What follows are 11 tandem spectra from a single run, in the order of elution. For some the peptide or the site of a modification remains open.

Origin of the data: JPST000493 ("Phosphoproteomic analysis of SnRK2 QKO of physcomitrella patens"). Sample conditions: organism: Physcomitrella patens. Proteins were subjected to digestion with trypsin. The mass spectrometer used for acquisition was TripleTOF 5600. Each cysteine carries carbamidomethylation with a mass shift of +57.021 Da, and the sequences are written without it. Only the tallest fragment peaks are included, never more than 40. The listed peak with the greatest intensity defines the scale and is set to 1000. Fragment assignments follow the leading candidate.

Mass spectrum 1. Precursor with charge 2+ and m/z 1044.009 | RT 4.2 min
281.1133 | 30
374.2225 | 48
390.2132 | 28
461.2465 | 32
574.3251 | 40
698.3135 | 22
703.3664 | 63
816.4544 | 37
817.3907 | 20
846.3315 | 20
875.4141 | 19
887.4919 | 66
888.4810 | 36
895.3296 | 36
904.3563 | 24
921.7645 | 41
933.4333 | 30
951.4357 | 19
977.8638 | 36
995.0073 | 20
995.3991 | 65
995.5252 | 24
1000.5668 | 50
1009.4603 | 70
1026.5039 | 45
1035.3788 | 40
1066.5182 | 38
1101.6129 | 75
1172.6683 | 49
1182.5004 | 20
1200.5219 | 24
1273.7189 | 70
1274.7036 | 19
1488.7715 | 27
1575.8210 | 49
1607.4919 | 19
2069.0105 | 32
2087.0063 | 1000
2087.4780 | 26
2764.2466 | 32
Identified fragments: y3 +SQR 390.2132; y4 +A 461.2465; y5 +I 574.3251; y6 +E 703.3664; y7 +L 816.4544; y8 +A 887.4919; y9 +L 1000.5668; y10 +T 1101.6129; y11 +A 1172.6683; y12 +T 1273.7189; y15 +SSQ 1575.8210; b12 1200.5219; b12-H2O 1182.5004; precursor-H3PO4 2+ 995.0073; precursor 2087.0063
What it could be:
1) S[+79.9663]SSGLSSQTATLALEIASQR: weak
2) SSS[+79.9663]GLSSQTATLALEIASQR: very weak
3) SS[+79.9663]SGLSSQTATLALEIASQR: very weak

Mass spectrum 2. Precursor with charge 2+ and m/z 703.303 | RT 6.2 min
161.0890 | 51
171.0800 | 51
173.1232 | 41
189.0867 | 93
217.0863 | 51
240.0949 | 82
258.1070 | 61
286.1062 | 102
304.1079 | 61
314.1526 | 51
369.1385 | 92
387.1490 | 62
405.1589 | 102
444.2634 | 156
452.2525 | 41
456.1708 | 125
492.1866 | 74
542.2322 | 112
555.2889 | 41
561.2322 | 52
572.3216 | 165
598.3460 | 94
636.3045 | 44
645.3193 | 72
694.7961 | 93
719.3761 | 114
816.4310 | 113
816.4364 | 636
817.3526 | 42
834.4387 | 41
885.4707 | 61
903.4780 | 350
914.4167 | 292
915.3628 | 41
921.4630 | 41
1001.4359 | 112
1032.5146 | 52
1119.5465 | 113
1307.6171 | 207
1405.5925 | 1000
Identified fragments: y4 542.2322; y6 +FQ 817.3526; y7 +P 914.4167; y8 +S 1001.4359; b2 +TS 189.0867; b4 +SE 405.1589; b5 +S 492.1866; y4-H3PO4 444.2634; y5-H3PO4 572.3216; y6-H3PO4 719.3761; y7-H3PO4 816.4364; y8-H3PO4 903.4780; y9-H3PO4 1032.5146; y10-H3PO4 1119.5465; b3-H2O 258.1070; b4-H2O 387.1490; a2 161.0890; precursor-NH3 2+ 694.7961; precursor 1405.5925
What it could be:
1) TSSESPFQSIS[+79.9663]R: weak
2) TSSESPFQS[+79.9663]ISR: weak

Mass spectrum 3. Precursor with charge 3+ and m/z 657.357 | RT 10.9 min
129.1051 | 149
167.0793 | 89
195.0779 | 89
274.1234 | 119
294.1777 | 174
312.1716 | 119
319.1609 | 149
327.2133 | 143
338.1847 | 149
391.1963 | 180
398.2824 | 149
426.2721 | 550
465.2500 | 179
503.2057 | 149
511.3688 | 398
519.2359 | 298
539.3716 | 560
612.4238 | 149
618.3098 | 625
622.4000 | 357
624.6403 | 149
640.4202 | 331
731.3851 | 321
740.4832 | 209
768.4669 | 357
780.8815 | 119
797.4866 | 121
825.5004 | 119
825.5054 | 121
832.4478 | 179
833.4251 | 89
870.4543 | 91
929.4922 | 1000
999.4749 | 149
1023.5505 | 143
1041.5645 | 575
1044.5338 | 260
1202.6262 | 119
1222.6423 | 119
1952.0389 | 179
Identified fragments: y3 +DGK 319.1609; y5 +AE 519.2359; y6 +V 618.3098; y7 +I 731.3851; y8 +T 832.4478; y9 +P 929.4922; y9 2+ 465.2500; y10 +D 1044.5338; b3 +RVA 327.2133; b5 +VI 539.3716; b6 +T 640.4202; b7 +Q 768.4669; b8 +G 825.5004; b10 +TD 1041.5645; b6-H2O 622.4000; b10-H2O 1023.5505; b12-NH3 1222.6423; a5 511.3688
What it could be:
1) RVAVITQGTDPTIVAEDGK: very strong

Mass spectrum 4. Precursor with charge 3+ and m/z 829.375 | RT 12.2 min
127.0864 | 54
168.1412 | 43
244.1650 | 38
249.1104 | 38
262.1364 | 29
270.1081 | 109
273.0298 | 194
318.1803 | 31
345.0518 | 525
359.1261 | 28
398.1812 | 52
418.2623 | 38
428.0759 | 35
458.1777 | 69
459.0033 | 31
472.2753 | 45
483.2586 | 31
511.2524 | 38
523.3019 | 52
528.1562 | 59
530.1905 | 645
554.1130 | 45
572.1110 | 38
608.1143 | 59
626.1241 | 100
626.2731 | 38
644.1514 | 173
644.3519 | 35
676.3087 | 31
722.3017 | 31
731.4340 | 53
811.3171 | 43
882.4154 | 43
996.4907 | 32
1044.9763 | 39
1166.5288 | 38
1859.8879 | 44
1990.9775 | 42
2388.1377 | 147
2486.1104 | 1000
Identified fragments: y2 +DK 262.1364; y4 +PL 472.2753; y9 2+ 523.3019; y17 2+ 1044.9763; y20 2+ +DGA 1166.5288; b3 +GPD 270.1081; b6 +GAL 511.2524; b7 +D 626.2731; y17-H3PO4 1990.9775; a2 127.0864; a6 483.2586; precursor 2486.1104
What it could be:
1) GPDGALDENDFT[+79.9663]ETSTKRPLDK: moderate
2) GPDGALDENDFTETS[+79.9663]TKRPLDK: very weak
3) GPDGALDENDFTETST[+79.9663]KRPLDK: very weak
4) GPDGALDENDFTET[+79.9663]STKRPLDK: very weak

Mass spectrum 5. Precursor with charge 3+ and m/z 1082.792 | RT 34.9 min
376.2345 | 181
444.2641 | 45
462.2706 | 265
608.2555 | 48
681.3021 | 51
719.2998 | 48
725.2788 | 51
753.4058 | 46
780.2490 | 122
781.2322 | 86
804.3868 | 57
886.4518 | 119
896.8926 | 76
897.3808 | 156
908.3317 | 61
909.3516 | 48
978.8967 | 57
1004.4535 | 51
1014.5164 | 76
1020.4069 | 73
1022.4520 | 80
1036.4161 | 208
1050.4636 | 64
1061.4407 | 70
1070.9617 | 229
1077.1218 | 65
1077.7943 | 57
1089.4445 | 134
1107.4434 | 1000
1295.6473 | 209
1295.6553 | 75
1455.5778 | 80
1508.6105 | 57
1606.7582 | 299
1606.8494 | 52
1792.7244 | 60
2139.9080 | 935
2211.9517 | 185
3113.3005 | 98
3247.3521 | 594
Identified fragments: y8 886.4518; y10 +GA 1014.5164; y13 +PPS 1295.6473; y18 2+ 896.8926; y21 +PSY 2139.9080; b6 608.2555; b12 1036.4161; b13 +A 1107.4434; b33 3113.3005; y21-H2O 2+ 1061.4407; b13-H2O 1089.4445; precursor-NH3 3+ 1077.1218
What it could be:
1) MYQGGAGGGEGAAPSYGGTDS[+79.9663]PPSGAGPKIEEVD: weak
2) MYQGGAGGGEGAAPSY[+79.9663]GGTDSPPSGAGPKIEEVD: very weak

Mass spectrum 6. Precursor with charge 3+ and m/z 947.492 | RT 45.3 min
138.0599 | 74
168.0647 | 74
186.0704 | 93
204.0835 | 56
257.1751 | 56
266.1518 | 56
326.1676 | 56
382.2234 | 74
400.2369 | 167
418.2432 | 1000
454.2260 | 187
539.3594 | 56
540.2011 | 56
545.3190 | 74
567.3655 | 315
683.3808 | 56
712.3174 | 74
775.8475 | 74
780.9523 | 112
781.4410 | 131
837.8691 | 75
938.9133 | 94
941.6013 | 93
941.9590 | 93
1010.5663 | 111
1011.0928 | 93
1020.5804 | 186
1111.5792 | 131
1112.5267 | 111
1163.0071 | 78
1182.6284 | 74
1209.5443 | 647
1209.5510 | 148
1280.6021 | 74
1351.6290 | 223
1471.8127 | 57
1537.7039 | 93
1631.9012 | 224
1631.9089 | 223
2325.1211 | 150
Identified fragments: y5 545.3190; y6 +S[+79.9663] 712.3174; y12 1209.5510; y13 +A 1280.6021; y14 +A 1351.6290; y16 +SV 1537.7039; b5 567.3655; b9 1020.5804; b15 2+ 780.9523; b16 +A 1631.9089; y12-H3PO4 1111.5792; y13-H3PO4 1182.6284; b14-H2O 1471.8127; internal PLDQ 454.2260
What it could be:
1) RITPVPLDQPSVSVAAPGSNAAS[+79.9663]PTVTK: moderate

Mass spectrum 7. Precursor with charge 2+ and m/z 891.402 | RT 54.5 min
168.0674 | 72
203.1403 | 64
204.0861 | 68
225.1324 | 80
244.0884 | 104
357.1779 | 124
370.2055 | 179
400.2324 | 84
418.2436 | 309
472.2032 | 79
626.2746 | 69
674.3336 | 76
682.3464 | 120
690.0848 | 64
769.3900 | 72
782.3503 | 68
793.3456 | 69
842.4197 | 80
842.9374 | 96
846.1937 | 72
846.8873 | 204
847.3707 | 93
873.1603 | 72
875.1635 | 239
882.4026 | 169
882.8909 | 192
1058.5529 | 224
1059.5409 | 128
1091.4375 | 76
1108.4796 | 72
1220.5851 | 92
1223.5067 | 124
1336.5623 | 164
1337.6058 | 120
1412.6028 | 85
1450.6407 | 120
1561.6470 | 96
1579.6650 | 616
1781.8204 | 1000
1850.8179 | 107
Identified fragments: y2 +LA 203.1403; y6 674.3336; y14 1412.6028; b3 +QLQ 370.2055; b7 682.3464; b8 +S 769.3900; b11 +S[+79.9663]AT 1108.4796; b12 +D 1223.5067; b13 +L 1336.5623; b14 +N 1450.6407; b15 +E 1579.6650; b11-NH3 1091.4375; b15-H2O 1561.6470; precursor-H3PO4 2+ 842.4197; precursor-H2O 2+ 882.4026; precursor-NH3 2+ 882.8909; internal LNE 357.1779; internal DLNE 472.2032
What it could be:
1) QLQGPGTSS[+79.9663]ATDLNELA: strong
2) QLQGPGTS[+79.9663]SATDLNELA: very weak

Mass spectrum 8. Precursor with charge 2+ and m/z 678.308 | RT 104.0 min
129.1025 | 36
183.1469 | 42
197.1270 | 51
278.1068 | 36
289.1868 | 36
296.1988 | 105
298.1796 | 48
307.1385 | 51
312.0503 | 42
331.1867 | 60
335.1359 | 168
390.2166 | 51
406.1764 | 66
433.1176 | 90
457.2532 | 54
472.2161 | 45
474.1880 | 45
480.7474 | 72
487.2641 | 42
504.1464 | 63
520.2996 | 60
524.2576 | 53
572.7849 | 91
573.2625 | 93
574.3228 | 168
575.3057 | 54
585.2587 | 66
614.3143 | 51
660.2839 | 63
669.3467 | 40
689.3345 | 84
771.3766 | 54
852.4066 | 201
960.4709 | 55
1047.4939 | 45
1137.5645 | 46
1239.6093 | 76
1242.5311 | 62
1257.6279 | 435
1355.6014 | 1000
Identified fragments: y4 585.2587; y11 1242.5311; b3 +IPS 298.1796; b8 771.3766; y4-H3PO4 487.2641; y9-H3PO4 960.4709; y10-H3PO4 1047.4939; y10-H3PO4 2+ 524.2576; y11-H3PO4 2+ 572.7849; a2 183.1469; precursor 1355.6014
What it could be:
1) IPSPGGFDSS[+79.9663]RR: weak
2) IPSPGGFDS[+79.9663]SRR: weak

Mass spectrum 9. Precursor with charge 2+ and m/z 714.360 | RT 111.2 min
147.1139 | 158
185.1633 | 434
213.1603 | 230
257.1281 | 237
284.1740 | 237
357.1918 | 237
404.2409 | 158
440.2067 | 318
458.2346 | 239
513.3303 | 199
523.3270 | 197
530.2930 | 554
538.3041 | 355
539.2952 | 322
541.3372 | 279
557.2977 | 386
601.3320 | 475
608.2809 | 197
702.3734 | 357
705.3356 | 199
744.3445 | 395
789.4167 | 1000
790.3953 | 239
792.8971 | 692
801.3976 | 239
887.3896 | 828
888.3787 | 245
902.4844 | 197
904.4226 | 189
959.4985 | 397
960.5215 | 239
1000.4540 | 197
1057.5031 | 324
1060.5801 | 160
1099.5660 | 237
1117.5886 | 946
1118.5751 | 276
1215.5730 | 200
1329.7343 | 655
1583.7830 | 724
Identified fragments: y1 +K 147.1139; y9 887.3896; y10 +I 1000.4540; y11 +G 1057.5031; y13 +GT 1215.5730; y13 2+ 608.2809; b2 +LV 213.1603; b6 541.3372; y6-H3PO4 530.2930; y7-H3PO4 601.3320; y8-H3PO4 702.3734; y9-H3PO4 789.4167; y10-H3PO4 902.4844; y11-H3PO4 959.4985; y12-H3PO4 1060.5801; y13-H3PO4 1117.5886; b6-H2O 523.3270; a2 185.1633
What it could be:
1) LVGTGISTAGS[+79.9663]TGVK: moderate
2) LVGTGISTAGST[+79.9663]GVK: very weak

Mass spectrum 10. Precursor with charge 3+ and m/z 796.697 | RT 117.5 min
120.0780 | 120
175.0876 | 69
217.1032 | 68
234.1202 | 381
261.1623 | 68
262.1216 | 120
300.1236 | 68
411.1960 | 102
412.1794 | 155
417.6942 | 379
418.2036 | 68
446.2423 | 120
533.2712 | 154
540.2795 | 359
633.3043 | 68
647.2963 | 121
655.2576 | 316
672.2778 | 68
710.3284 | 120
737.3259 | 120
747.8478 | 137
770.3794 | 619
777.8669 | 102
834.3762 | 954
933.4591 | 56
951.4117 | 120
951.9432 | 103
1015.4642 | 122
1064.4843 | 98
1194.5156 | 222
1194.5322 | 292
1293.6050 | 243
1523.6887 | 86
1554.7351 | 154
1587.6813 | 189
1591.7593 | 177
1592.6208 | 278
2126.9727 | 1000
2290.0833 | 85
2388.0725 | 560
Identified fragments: y3 +GGK 261.1623; y6 +GGA 446.2423; y7 +S 533.2712; y9 +GM[+15.9949] 737.3259; y10 +P 834.3762; y10 2+ 417.6942; y11 +V 933.4591; y17 1587.6813; y22 2+ 1015.4642; y23 +P 2126.9727; b2 +NF 262.1216; b15 1554.7351; b15 2+ 777.8669; b22 2+ 1064.4843; y10-CH4SO 770.3794; b12-NH3 1194.5322; a2 234.1202; internal PGAGEK 540.2795; internal PPTDED 655.2576; immonium F 120.0780
What it could be:
1) NFPGAGEKPPTDEDVPGM[+15.9949]SGGAGGK: strong

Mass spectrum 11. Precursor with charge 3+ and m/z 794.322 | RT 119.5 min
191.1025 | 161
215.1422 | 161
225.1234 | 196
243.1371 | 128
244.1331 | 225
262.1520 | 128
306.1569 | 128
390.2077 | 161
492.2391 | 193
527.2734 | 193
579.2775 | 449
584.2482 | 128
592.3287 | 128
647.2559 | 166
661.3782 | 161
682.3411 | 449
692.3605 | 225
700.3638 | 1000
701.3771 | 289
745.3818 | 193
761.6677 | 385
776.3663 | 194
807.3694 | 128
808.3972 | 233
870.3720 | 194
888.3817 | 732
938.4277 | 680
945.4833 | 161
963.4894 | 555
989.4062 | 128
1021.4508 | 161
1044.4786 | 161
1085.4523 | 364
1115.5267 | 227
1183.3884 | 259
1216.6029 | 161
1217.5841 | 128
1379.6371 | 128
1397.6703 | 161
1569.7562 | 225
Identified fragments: y5 492.2391; y6 +S 579.2775; y7 +I 692.3605; y8 +D 807.3694; y9 +M 938.4277; y10 +M[+15.9949] 1085.4523; b6 647.2559; b11 1183.3884; precursor-H3PO4 3+ 761.6677
What it could be:
1) STM[+15.9949]SSHPSS[+79.9663]ANLM[+15.9949]MDISSGNSK: very weak
2) STM[+15.9949]SSHPS[+79.9663]SANLM[+15.9949]MDISSGNSK: very weak
3) S[+79.9663]TM[+15.9949]SSHPSSANLM[+15.9949]MDISSGNSK: very weak
4) STM[+15.9949]S[+79.9663]SHPSSANLM[+15.9949]MDISSGNSK: very weak